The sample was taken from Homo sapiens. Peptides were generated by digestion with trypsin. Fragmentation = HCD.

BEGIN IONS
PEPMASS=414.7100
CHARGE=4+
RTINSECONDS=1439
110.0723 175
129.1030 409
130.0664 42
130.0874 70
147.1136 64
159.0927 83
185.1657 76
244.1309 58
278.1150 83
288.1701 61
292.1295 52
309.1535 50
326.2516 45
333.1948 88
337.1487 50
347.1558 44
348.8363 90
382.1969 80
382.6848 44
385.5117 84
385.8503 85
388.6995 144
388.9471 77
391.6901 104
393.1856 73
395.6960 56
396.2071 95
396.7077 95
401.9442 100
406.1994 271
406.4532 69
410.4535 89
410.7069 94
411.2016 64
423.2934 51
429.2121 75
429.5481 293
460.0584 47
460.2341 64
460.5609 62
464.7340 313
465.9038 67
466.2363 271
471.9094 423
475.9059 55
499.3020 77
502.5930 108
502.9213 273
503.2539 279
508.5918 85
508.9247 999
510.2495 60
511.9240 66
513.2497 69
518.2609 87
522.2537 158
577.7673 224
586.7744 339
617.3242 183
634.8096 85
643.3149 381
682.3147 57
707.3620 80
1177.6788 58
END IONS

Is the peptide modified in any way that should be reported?
No.

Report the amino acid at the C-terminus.
That is lysine (K).

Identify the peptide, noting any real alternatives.
NQKLEDHSEKNWK (prob. 0.99)

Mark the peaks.
| m/z | ion |
|---|---|
| 147.11 | y1+ |
| 333.19 | y2+ |
| 288.17 | y4++ |
| 396.21 | y6++ |
| 464.73 | y7++ |
| 522.25 | y8++ |
| 586.77 | y9++ |
| 643.31 | y10++ |
| 429.21 | y10+++ |
| 707.36 | y11++ |
| 471.91 | y11+++ |
| 129.10 | y1-H2O+ |
| 130.09 | y1-NH3+ |
| 513.25 | y8-H2O++ |
| 577.77 | y9-H2O++ |
| 410.45 | precursor-NH3++++ |
| 110.07 | H immonium |
| 159.09 | W immonium |
| 396.71 | y6++ M+1 |
| 410.71 | precursor-NH3++++ M+1 |

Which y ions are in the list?
y1, y2, y4, y6, y7, y8, y9, y10 and y11.